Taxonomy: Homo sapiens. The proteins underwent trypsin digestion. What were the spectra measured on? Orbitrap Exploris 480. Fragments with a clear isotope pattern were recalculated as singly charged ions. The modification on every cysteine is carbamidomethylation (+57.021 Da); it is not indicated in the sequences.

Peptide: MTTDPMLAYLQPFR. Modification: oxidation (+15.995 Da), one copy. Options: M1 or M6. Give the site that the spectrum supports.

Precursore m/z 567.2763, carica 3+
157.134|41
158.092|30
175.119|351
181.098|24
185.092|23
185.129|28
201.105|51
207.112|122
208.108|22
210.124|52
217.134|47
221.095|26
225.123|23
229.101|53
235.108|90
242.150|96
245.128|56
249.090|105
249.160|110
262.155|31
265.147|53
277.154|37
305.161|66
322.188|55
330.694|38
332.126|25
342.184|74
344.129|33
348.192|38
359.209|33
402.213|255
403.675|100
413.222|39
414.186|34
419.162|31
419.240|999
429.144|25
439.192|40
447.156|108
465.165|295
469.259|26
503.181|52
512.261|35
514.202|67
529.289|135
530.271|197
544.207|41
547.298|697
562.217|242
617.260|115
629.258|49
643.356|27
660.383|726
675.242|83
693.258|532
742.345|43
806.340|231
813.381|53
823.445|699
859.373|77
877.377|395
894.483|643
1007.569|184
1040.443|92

Ion(s) b2 at 249.090, b4 at 465.165 and b5 at 562.217: match for M1, no match for M6. The peptide is M(ox)TTDPMLAYLQPFR, with the modification on M1.

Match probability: 99%
Annotated peaks: 419.240 [y3] | 660.383 [y5] | 823.445 [y6] | 547.298 [y4] | 894.483 [y7] | 693.258 [b6] | 877.377 [b8] | 175.119 [y1] | 465.165 [b4] | 402.213 [y3-NH3] | 562.217 [b5] | 806.340 [b7] | 530.271 [y4-NH3] | 1007.569 [y8] | 529.289 [y4-H2O] | 207.112 [internal AY-CO] | 249.160 [internal YL-CO] | 447.156 [b4-H2O] | 249.090 [b2] | 242.150 [internal LQ] | 1040.443 [b9] | 235.108 [internal AY] | 675.242 [b6-H2O] | 859.373 [b8-H2O] | 342.184 [internal PML] | 305.161 [y2-NH3] | 245.128 [internal PF] | 322.188 [y2] | 813.381 [b8-CH4SO] | 229.101 [internal PM] | 210.124 [y3^2] | 201.105 [internal PM-CO] | 629.258 [b6-CH4SO] | 217.134 [internal PF-CO] | 742.345 [b7-CH4SO] | 544.207 [b5-H2O] | 157.134 [internal LA-CO] | 413.222 [internal PMLA] | 330.694 [y5^2] | 348.192 [internal LAY] | 277.154 [internal YL] | 344.129 [internal DPM] | 158.092 [y1-NH3] | 185.129 [internal LA] | 643.356 [y5-NH3] | 221.095 [a2] | 332.126 [b3-H2O] | 185.092 [b2-CH4SO]